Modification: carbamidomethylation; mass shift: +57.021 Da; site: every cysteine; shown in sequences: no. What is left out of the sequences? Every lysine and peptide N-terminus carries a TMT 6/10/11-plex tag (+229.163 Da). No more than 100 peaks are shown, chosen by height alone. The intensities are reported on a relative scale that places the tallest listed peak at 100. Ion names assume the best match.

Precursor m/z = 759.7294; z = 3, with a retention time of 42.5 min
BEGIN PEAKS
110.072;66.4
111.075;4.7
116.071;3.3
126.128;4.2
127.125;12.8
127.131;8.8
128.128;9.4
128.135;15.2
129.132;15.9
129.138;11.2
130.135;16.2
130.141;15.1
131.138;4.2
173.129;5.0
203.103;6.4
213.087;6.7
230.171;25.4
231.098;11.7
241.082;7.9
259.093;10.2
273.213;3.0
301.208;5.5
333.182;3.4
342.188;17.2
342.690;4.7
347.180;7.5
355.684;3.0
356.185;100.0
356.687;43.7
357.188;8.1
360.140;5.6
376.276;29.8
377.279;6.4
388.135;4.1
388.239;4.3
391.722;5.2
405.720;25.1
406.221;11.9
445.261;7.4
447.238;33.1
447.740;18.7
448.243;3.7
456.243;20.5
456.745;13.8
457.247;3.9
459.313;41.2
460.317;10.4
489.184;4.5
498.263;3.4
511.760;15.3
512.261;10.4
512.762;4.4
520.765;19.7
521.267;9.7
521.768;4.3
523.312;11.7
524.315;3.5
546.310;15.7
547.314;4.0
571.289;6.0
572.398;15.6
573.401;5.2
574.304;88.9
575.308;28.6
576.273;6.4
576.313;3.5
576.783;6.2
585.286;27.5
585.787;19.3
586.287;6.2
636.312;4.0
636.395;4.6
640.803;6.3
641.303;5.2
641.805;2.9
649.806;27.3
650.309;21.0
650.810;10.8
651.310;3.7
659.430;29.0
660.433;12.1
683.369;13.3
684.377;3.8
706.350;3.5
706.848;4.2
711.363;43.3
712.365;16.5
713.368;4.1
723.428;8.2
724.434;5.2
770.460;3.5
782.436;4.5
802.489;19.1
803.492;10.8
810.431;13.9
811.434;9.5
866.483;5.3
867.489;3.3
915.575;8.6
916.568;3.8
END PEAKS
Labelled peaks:
376.276 y1 +K
523.312 y2 +M[Oxidation]
636.395 y3 +L
723.428 y4 +S
866.483 y5 +E[Methyl]
301.208 b1 +A
388.239 b2 +S
445.261 b3 +G
574.304 b4 +E
711.363 b5 +H
356.185 b5++
810.431 b6 +V
405.720 b6++
456.243 b7++ +T
520.765 b8++ +E
585.286 b9++ +E
649.806 b10++ +E
706.350 b11++ +I
459.313 y2-CH4SO
572.398 y3-CH4SO
659.430 y4-CH4SO
802.489 y5-CH4SO
915.575 y6-CH4SO
347.180 b5-H2O++
447.238 b7-H2O++
511.760 b8-H2O++
640.803 b10-H2O++
273.213 a1
546.310 a4
683.369 a5
782.436 a6
203.103 internal TE-CO
213.087 internal TE-H2O
231.098 internal TE
241.082 internal EE-H2O
259.093 internal EE
360.140 internal TEE
388.135 internal EEE
489.184 internal TEEE
110.072 Imm-H
230.171 intact tag
126.128 reporter ion
127.125 reporter ion
127.131 reporter ion
128.128 reporter ion
128.135 reporter ion
129.132 reporter ion
129.138 reporter ion
130.135 reporter ion
130.141 reporter ion
131.138 reporter ion
111.075 Imm-H isotope
356.687 b5++ isotope
357.188 b5++ 2nd isotope
377.279 y1 isotope
406.221 b6++ isotope
447.740 b7-H2O++ isotope
448.243 b7-H2O++ 2nd isotope
456.745 b7++ isotope
457.247 b7++ 2nd isotope
460.317 y2-CH4SO isotope
512.261 b8-H2O++ isotope
512.762 b8-H2O++ 2nd isotope
521.267 b8++ isotope
521.768 b8++ 2nd isotope
524.315 y2 isotope
547.314 a4 isotope
573.401 y3-CH4SO isotope
575.308 b4 isotope
576.313 b4 2nd isotope
585.787 b9++ isotope
586.287 b9++ 2nd isotope
641.303 b10-H2O++ isotope
641.805 b10-H2O++ 2nd isotope
650.309 b10++ isotope
650.810 b10++ 2nd isotope
651.310 b10++ 3rd isotope
660.433 y4-CH4SO isotope
684.377 a5 isotope
706.848 b11++ isotope
712.365 b5 isotope
713.368 b5 2nd isotope
724.434 y4 isotope
803.492 y5-CH4SO isotope
811.434 b6 isotope
867.489 y5 isotope
Top hit: ASGEHVTEEEIE[Methyl]SLM[Oxidation]K
Confidence in the match: 0.90
PTMs: methylation on E12 and oxidation on M15
Chemical formula: C91[13C]8H163N21[15N]2O35S
Mass error: +2.3 ppm
Matched intensity: 94%
Protein: Troponin C, skeletal muscle (Tnnc2, P20801)
Neutral mass: 2276.166 Da
Residues the ladder does not order: none

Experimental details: Sample organism: Mus musculus. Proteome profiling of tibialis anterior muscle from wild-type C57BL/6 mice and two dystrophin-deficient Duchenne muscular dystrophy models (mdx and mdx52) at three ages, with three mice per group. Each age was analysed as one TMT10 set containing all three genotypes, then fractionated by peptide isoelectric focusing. Sample conditions: strain: C57BL/6 background; material: tibialis anterior muscle; health: mixed: healthy and Duchenne muscular dystrophy models; time: 16 weeks of age; multiplexed genotypes: wild type, mdx, mdx52 (3 mice each); fraction: IEF fraction 47. enzyme=trypsin. Setup: Q Exactive, HCD.